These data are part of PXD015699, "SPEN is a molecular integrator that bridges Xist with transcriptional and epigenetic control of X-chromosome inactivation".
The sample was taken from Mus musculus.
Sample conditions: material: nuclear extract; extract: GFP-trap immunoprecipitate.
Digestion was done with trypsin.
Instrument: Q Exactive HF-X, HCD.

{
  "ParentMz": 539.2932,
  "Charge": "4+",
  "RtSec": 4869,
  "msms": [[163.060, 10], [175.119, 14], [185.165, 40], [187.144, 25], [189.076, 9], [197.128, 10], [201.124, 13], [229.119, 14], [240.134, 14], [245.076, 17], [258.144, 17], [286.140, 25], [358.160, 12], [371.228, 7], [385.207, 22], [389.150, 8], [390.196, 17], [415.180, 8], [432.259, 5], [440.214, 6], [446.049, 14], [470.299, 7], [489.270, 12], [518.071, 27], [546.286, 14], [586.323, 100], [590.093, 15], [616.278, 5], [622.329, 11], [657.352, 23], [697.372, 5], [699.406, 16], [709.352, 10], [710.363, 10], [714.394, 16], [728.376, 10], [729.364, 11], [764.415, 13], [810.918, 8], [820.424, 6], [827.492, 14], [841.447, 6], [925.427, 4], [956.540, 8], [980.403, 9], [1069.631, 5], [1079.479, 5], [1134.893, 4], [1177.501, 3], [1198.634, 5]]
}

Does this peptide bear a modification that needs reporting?
No, nothing to report.

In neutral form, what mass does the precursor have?
The expression (m/z − 1.00728) × 4 evaluates to 2153.144 Da.

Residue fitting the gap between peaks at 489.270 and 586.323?
Gap of 97.053 observed, consistent with residue mass 97.053 for proline (P).

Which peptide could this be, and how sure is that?
VIDGLETLDELEKLPVNEK (confidence 99%)

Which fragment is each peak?
185.165 -> a2 | 197.128 -> int PV | 201.124 -> int ID-CO | 229.119 -> int ID | 245.076 -> int DE | 258.144 -> y2-H2O | 286.140 -> int IDG | 358.160 -> int LDE | 371.228 -> int LEK | 385.207 -> b4 | 390.196 -> y3 | 415.180 -> int DGLE | 440.214 -> int PVNE | 489.270 -> y4 | 586.323 -> y5 | 657.352 -> y11 2+ | 699.406 -> y6 | 710.363 -> b7-H2O | 728.376 -> b7 | 764.415 -> y13 2+ | 820.424 -> y14-NH3 2+ | 827.492 -> y7 | 956.540 -> y8 | 1069.631 -> y9 | 1198.634 -> b11

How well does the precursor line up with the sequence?
Error in ppm: -1.4 (calculated m/z 539.2940).

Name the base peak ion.
m/z 586.323, ion y5, the last 5 residues (PVNEK), charge 1+.